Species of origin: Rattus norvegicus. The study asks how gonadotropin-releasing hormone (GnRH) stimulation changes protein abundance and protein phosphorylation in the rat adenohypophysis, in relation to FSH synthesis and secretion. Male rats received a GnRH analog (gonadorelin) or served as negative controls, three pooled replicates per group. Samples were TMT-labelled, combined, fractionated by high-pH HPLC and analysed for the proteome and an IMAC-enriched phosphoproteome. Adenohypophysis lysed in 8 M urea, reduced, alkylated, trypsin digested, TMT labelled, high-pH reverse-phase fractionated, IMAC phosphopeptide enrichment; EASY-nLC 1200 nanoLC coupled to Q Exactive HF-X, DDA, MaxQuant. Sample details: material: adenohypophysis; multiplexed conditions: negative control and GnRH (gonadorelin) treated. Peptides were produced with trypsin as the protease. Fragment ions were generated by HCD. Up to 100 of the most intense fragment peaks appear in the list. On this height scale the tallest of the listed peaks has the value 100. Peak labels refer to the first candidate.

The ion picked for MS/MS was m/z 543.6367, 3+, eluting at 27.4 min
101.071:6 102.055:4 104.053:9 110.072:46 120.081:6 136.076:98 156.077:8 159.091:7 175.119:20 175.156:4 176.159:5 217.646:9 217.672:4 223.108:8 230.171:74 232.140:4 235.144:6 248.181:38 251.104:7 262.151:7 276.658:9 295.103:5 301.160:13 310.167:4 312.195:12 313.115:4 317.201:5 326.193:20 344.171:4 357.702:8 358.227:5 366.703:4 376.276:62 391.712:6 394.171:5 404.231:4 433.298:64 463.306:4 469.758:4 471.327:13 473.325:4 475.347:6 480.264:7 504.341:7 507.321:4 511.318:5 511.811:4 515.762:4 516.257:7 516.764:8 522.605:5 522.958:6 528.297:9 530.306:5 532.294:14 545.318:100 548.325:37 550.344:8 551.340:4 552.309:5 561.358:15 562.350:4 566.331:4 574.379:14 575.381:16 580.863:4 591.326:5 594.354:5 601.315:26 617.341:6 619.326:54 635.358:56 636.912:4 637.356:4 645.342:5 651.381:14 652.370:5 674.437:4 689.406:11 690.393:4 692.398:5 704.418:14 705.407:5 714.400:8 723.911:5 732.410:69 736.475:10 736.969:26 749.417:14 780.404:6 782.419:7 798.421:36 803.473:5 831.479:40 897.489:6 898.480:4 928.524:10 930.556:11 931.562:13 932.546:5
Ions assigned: {"101.071": "imm. Q", "136.076": "imm. Y", "223.108": "int. YS-CO", "230.171": "whole tag", "251.104": "int. YS", "317.201": "b1", "376.276": "y1", "404.231": "b2", "433.298": "y2", "532.294": "b3", "548.325": "y3", "601.315": "b4-H2O", "617.341": "y4-H2O", "619.326": "b4", "635.358": "y4", "704.418": "a5", "714.400": "b5-H2O", "732.410": "b5", "780.404": "y5-H2O", "798.421": "y5", "831.479": "b6", "897.489": "y6"}
Putative peptide: (tmt)-SSQSLVYSDGK(tmt) (confident, 99%)
Mods: a TMT 6/10/11-plex tag on the N-terminus and a TMT 6/10/11-plex tag on K11; Theoretical neutral mass: 1627.8823 Da; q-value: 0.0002; Observed mass: 1627.888 Da